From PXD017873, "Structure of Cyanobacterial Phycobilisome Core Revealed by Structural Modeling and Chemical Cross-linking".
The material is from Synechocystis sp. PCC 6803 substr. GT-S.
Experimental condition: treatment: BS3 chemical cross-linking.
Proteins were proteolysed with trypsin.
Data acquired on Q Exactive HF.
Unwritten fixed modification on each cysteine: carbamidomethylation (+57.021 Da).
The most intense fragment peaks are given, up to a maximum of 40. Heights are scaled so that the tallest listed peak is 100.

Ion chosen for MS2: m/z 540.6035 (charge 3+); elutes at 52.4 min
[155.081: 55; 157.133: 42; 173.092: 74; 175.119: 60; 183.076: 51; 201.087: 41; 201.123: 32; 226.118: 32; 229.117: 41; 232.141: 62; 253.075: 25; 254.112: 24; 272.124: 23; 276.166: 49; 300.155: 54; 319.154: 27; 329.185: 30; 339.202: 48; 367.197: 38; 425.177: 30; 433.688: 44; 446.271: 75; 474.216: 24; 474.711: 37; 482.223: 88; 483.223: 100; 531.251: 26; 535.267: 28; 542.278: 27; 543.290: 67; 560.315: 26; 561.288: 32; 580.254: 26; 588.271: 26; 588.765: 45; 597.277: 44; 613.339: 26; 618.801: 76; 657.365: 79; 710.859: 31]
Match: EAALDIVNDPNGITR and a sodium ion in place of a proton (+21.982 Da), position not fixed by the fragments
Certainty: 0.90
Source protein: C-phycocyanin beta subunit (cpcB, Q54714)
Position in protein: 136-150
Explained peaks: 482.223 -> b5-H2O, 657.365 -> y6, 446.271 -> y4, 173.092 -> a2, 543.290 -> y5-NH3, 175.119 -> y1, 300.155 -> internal-ALD, 183.076 -> b2-H2O, 276.166 -> y2, 201.087 -> b2, 229.117 -> internal-LD, 367.197 -> b4-H2O, 201.123 -> internal-LD-CO, 329.185 -> y6 2+, 560.315 -> y5, 254.112 -> b3-H2O, 272.124 -> b3